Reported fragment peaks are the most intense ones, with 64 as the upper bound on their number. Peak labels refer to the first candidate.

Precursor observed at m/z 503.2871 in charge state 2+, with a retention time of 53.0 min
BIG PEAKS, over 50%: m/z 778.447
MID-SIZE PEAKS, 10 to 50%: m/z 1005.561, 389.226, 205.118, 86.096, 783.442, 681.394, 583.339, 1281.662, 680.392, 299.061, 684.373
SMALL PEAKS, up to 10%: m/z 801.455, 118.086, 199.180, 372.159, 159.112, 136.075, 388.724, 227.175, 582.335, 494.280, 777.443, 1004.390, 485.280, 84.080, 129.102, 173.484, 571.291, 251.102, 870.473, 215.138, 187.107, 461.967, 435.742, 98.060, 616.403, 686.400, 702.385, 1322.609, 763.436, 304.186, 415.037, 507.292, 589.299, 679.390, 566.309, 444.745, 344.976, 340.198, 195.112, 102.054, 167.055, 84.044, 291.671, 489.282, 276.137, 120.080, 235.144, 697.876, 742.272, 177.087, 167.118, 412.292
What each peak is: imm(E-H2O) = 84.044; imm(K-NH3) = 84.080; imm(L/I) = 86.096; a1 = 102.054; y1 = 118.086; y2-H2O = 187.107; y2 = 205.118; a2 = 215.138; y3 = 304.186; b3-H2O = 372.159; internal-KALV = 412.292; b8-H2O²⁺ = 435.742; b8²⁺ = 444.745; precursor-H2O²⁺ = 494.280; b5-H2O = 571.291; b5 = 589.299; y6 = 616.403; b6-H2O = 684.373; b6 = 702.385; y7 = 763.436; b7-H2O = 783.442; b7 = 801.455; b8-H2O = 870.473; precursor = 1005.561
Suggested sequence: ELM[+15.9949]KALVSV (99%)
Chemical formula: C44H80N10O14S
Monoisotopic mass: 1004.5576 Da
Explained intensity: 38%
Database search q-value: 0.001
Taxon: Homo sapiens
Measured neutral mass: 1004.560 Da

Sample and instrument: The biological source of the sample is Homo sapiens. Conditions of this sample: run type: fraction series; strain: SK-N-MC expressing HLA-A*02:01; material: cells; health: Ewing sarcoma; treatment: untreated; extract: HLA class I peptides (bb7.2 immunoprecipitation); fraction: 5. Digestion: none; peptides measured without protease treatment. Instrument for these spectra: Orbitrap Fusion.